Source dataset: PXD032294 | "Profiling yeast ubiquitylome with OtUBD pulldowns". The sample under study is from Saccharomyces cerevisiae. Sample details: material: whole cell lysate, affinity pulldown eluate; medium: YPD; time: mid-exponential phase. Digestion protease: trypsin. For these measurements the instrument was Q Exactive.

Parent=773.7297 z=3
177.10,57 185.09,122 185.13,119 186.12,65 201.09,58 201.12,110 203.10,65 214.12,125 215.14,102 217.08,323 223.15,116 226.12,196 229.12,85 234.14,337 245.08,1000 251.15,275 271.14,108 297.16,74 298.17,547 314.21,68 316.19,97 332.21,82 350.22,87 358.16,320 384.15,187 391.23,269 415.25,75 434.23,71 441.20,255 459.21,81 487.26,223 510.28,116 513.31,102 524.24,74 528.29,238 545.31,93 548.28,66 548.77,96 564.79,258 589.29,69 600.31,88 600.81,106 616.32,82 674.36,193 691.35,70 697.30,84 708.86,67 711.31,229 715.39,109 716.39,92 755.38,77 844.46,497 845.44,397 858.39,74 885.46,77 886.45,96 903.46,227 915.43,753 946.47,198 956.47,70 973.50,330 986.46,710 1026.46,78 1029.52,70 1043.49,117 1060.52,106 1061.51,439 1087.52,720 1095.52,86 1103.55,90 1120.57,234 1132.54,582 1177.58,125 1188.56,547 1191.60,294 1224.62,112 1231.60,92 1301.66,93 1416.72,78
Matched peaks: 545.31: y5, 674.36: y6, 844.46: y8, 973.50: y9, 487.26: y9++, 1120.57: y10, 1191.60: y11, 1416.72: y13, 708.86: y13++, 251.15: b2, 350.22: b3, 616.32: b5, 715.39: b6, 903.46: b8, 564.79: b10++, 600.31: b11++, 528.29: y5-NH3, 956.47: y9-NH3, 1103.55: y10-NH3, 1301.66: y12-H2O, 332.21: b3-H2O, 885.46: b8-H2O, 223.15: a2, 297.16: internal-PQA, 600.81: b11++ iso1
Suggested sequence: HLVHEVTSPQAFEGLENAGRK (confident, 99%)
Modified residues: none | Chemical formula: C101H159N31O32 | Monoisotopic mass: 2318.1767 Da | Precursor mass error: -4.1 ppm | Backbone bonds with an ion: 11 of 20 | Source protein: 3-isopropylmalate dehydratase (LEU1, P07264) | Species: Saccharomyces cerevisiae | Measured neutral mass: 2318.167 Da